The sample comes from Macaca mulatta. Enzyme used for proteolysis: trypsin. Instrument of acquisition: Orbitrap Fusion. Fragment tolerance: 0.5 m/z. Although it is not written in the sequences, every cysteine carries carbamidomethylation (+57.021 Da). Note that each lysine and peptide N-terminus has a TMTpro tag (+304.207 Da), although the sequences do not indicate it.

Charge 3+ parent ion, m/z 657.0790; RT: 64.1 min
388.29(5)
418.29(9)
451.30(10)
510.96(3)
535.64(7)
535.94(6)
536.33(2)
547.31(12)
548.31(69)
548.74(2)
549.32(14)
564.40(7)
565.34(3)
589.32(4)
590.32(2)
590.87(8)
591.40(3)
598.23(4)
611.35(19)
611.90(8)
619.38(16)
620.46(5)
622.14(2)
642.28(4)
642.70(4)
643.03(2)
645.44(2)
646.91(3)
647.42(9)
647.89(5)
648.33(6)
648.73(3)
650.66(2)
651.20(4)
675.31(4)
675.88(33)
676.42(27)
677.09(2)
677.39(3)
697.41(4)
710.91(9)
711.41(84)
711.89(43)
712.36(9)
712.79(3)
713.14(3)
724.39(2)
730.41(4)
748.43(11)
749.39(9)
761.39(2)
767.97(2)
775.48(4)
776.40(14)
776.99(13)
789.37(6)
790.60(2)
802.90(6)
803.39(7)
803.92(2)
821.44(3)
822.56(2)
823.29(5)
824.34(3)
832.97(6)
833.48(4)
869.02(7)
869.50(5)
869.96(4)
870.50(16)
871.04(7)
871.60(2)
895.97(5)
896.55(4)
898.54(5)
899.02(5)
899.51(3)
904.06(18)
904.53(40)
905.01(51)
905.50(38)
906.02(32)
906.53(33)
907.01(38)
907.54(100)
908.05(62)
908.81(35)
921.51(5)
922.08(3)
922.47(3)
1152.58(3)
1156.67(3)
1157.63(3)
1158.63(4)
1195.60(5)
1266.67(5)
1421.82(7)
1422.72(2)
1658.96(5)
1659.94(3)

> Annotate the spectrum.
451.30	y1
548.31	y2
619.38	y3
748.43	y4
590.87	y5++
647.42	y6++
776.40	y8++
418.29	b1
547.31	b2
789.37	b4
611.35	b5++
675.88	b6++
1421.82	b7
711.41	b7++
730.41	y4-H2O
620.46	y3 iso1

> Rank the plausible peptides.
  IEELKEAPK: 99%

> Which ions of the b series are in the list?
b1, b2, b4, b5, b6 and b7.

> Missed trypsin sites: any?
Missed cleavage count: 1; located after K5.

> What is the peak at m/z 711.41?
Assignment for m/z 711.41: b7++, i.e. the first 7 residues (IEELKEA), charge 2+.